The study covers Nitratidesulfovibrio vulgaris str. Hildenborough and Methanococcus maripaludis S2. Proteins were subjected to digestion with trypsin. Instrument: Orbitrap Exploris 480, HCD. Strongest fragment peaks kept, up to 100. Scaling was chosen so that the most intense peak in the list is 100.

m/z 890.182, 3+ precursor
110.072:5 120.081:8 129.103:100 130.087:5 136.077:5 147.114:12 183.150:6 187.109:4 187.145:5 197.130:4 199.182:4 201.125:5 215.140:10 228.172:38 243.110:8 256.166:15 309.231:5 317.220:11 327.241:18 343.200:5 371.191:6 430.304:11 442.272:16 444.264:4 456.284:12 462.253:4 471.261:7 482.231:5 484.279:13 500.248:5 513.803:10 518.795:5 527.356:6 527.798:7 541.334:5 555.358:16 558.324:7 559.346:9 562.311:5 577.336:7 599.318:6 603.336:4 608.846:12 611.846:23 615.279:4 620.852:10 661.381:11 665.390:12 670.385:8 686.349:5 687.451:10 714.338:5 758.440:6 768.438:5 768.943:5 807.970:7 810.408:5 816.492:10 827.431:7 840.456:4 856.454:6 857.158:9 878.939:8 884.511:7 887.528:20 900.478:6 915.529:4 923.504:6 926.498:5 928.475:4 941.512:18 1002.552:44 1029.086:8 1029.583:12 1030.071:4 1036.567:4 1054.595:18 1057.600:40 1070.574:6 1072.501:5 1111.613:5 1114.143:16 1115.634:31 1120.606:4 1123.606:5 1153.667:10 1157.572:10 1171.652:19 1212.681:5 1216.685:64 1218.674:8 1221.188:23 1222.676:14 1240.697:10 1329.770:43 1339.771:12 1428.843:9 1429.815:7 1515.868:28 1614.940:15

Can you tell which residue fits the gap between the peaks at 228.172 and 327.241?
Delta = 99.069; match: valine (V) (residue mass 99.068).

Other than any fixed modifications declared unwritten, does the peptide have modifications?
No modifications to list.

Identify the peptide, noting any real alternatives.
VKVDIGGGNTIVSVITLDAEKELGLK, almost certain

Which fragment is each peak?
- y1-H2O, 129.103
- y1-NH3, 130.087
- y1, 147.114
- int(VS), 187.109
- int(TI-CO), 187.145
- int(TI-H2O), 197.130
- int(TI), 215.140
- b2, 228.172
- b3-H2O, 309.231
- y3, 317.220
- b3, 327.241
- int(KVD), 343.200
- y4, 430.304
- b4, 442.272
- y8++, 444.264
- int(KVDI), 456.284
- b10-H2O++, 462.253
- b10++, 471.261
- b11-H2O++, 518.795
- a5, 527.356
- b11++, 527.798
- y5-H2O, 541.334
- b5, 555.358
- y10++, 558.324
- y5, 559.346
- b12++, 577.336
- y11++, 608.846
- b13-H2O++, 611.846
- b13++, 620.852
- b14-H2O++, 661.381
- y12++, 665.390
- b14++, 670.385
- y6, 687.451
- y14++, 758.440
- b16-H2O++, 768.438
- b16-NH3++, 768.943
- y15++, 807.970
- y7, 816.492
- b9, 840.456
- y25+++, 857.158
- precursor-NH3+++, 884.511
- y8, 887.528
- b10-H2O, 923.504
- b10, 941.512
- y9, 1002.552
- y20++, 1029.086
- y20++ isotope, 1029.583
- b11, 1054.595
- y21++, 1057.600
- b22-NH3++, 1111.613
- y22++, 1114.143
- y10, 1115.634
- b12, 1153.667
- y23++, 1171.652
- y24-NH3++, 1212.681
- y11, 1216.685
- y24++, 1221.188
- b13-H2O, 1222.676
- b13, 1240.697
- y12, 1329.770
- b14, 1339.771
- y13, 1428.843
- y14, 1515.868
- y15, 1614.940